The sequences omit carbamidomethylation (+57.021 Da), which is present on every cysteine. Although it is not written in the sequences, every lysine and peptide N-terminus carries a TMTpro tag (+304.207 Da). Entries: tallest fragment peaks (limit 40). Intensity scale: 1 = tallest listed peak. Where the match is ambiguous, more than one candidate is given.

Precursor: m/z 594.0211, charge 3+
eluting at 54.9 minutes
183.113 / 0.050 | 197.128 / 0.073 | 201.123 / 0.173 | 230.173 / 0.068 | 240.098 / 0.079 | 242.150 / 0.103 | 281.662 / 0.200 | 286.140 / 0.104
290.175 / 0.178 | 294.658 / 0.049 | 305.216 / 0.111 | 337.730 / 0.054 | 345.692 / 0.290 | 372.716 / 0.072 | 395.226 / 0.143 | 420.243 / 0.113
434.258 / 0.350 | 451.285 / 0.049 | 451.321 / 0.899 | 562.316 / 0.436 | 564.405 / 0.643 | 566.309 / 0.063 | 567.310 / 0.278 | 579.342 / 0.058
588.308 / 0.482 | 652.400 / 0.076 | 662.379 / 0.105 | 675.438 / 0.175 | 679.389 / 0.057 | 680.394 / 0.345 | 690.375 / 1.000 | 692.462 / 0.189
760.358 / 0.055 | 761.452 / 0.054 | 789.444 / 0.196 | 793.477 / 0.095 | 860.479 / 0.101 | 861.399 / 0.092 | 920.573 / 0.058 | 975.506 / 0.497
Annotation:
* 451.321 = y1
* 564.405 = y2
* 692.462 = y3
* 920.573 = y5
* 434.258 = b1
* 562.316 = b2
* 690.375 = b3
* 789.444 = b4
* 860.479 = b5
* 975.506 = b6
* 675.438 = y3-NH3
* 662.379 = a3
* 761.452 = a4
* 242.150 = int(LQ)
* 286.140 = int(VAD)
* 305.216 = cleaved tag
First choice: EQQVADLQLK (confidence 99%)
PTMs: only the fixed ones | Explained intensity: 61% | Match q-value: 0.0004 | From protein: Early endosome antigen 1 (EEA1, Q15075) | Residues: 452-461 | Measured neutral mass: 1779.041 Da | Residues whose order the peaks leave open: none

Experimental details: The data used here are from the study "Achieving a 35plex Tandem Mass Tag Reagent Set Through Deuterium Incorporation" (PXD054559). The sample was prepared from Homo sapiens. Recorded for this sample: material: cells. Protein digestion was performed with trypsin. Fragmented using HCD.